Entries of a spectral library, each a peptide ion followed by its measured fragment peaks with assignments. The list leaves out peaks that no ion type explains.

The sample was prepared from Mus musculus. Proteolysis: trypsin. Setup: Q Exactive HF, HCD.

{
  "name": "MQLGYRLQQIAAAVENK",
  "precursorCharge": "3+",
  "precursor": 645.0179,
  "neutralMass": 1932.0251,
  "x": [101.071, 102.055, 104.053, 129.102, 130.086, 136.076, 147.113, 201.123, 229.118, 242.150, 243.080, 244.128, 260.106, 261.156, 372.187, 390.198, 489.270, 560.304, 631.339, 702.378, 780.926, 828.956, 837.469, 892.994, 893.491, 901.490, 990.519, 1118.565],
  "i": [0.13, 0.08, 1.00, 0.43, 0.14, 0.29, 0.27, 0.14, 0.10, 0.08, 0.22, 0.10, 0.78, 0.40, 0.15, 0.19, 0.14, 0.17, 0.20, 0.31, 0.45, 0.09, 0.71, 0.10, 0.15, 0.08, 0.09, 0.08],
  "ion": ["Imm-Q", "Imm-E", "Imm-M", "y1-H2O", "y1-NH3", "Imm-Y", "y1", "internal-VE-CO", "internal-VE", "internal-QL", "b2-NH3", "y2-NH3", "b2", "y2", "y3-H2O", "y3", "y4", "y5", "y6", "y7", "y14 2+", "y15-NH3 2+", "y15 2+", "y16-NH3 2+", "y16-NH3 2+ 13C", "y16 2+", "b8", "b9"]
}
Posterior probability: 99%